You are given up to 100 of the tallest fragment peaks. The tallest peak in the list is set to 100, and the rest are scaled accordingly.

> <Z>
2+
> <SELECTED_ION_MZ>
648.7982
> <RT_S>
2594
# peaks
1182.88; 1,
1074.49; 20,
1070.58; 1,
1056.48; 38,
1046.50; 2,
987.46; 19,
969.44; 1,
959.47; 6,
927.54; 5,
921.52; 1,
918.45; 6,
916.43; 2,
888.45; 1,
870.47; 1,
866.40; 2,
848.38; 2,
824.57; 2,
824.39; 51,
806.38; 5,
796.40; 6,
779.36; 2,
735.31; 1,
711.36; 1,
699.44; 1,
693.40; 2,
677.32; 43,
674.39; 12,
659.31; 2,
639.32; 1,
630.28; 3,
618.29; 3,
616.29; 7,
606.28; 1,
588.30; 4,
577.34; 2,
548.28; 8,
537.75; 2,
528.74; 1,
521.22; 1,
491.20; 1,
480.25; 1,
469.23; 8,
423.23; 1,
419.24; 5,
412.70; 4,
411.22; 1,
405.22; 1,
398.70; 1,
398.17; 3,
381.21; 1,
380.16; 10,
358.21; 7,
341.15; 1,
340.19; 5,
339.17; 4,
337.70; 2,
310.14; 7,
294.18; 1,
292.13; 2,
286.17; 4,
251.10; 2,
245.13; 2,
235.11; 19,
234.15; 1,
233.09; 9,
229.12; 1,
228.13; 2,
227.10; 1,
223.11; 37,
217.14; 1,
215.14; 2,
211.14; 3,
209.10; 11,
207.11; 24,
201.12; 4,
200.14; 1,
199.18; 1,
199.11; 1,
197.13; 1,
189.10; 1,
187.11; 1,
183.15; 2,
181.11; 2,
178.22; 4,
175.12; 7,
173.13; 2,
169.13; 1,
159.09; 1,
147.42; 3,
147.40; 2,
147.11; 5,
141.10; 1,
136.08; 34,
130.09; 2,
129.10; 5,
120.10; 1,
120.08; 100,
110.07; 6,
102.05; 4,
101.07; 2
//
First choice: HAPLEEFYSFG
Match probability: 99%
Modifications: none | Precursor mass error: -0.3 ppm | Matched intensity: 79% | Precursor neutral mass: 1295.582 Da | Specificity: one end was not made by the enzyme
Matched peaks: 223.11 (y2), 310.14 (y3), 209.10 (b2), 419.24 (b4), 548.28 (b5), 677.32 (b6), 339.17 (b6(2+)), 824.39 (b7), 412.70 (b7(2+)), 987.46 (b8), 1074.49 (b9), 537.75 (b9(2+)), 292.13 (y3-H2O), 659.31 (b6-H2O), 806.38 (b7-H2O), 969.44 (b8-H2O), 1056.48 (b9-H2O), 528.74 (b9-H2O(2+)), 181.11 (a2), 796.40 (a7), 959.47 (a8), 1046.50 (a9), 183.15 (internal-PL-CO), 207.11 (internal-SF-CO), 211.14 (internal-PL), 233.09 (internal-YS-H2O), 235.11 (internal-SF), 251.10 (internal-YS), 340.19 (internal-PLE), 380.16 (internal-FYS-H2O), 398.17 (internal-FYS), 411.22 (internal-APLE), 469.23 (internal-PLEE), 616.29 (internal-PLEEF), 779.36 (internal-PLEEFY), 102.05 (Imm-E), 110.07 (Imm-H), 120.08 (Imm-F), 136.08 (Imm-Y)

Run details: The sample: run type: standard; material: synthetic tryptic peptide pool. How were the spectra acquired? On Orbitrap Fusion ETD, using HCD. No biological sample was used; the peptides were synthesised.